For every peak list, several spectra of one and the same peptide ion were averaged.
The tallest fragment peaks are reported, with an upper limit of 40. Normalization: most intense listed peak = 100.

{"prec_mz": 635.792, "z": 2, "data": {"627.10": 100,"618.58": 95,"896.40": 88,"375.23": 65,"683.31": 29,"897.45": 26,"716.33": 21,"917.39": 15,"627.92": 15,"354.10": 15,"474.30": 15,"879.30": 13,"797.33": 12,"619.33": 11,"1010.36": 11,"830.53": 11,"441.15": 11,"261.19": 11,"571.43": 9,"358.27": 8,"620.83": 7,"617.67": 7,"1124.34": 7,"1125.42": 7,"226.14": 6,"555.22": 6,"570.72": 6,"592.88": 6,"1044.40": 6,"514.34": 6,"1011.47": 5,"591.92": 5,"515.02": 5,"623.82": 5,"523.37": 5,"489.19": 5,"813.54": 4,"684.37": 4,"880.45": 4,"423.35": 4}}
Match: Q[Gln->pyro-Glu]NQSNQNVNNK (0.99)
Modifications: cyclisation to pyroglutamate on Q1
Elemental formula: C49H79N19O21
Calculated mass: 1269.5698 Da
Matched intensity: 73%
Peak identities:
- b2, 226.14
- y2, 261.19
- b3, 354.10
- y3-NH3, 358.27
- y3, 375.23
- b4, 441.15
- y4, 474.30
- y9-H2O(2+), 514.34
- y9(2+), 523.37
- b5, 555.22
- y10-H2O(2+) or y5-NH3, 571.43
- precursor-H2O(2+), 627.10
- b6, 683.31
- b6 M+1, 684.37
- y6, 716.33
- b7, 797.33
- y7-NH3, 813.54
- y7, 830.53
- b8-NH3, 879.30
- b8-NH3 M+1, 880.45
- b8, 896.40
- b8 M+1, 897.45
- y8, 917.39
- b9, 1010.36
- b9 M+1, 1011.47
- b10, 1124.34

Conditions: The sample is from Plasmodium falciparum. MS/MS fragmentation: CID. Fragment tolerance: 0.5 m/z.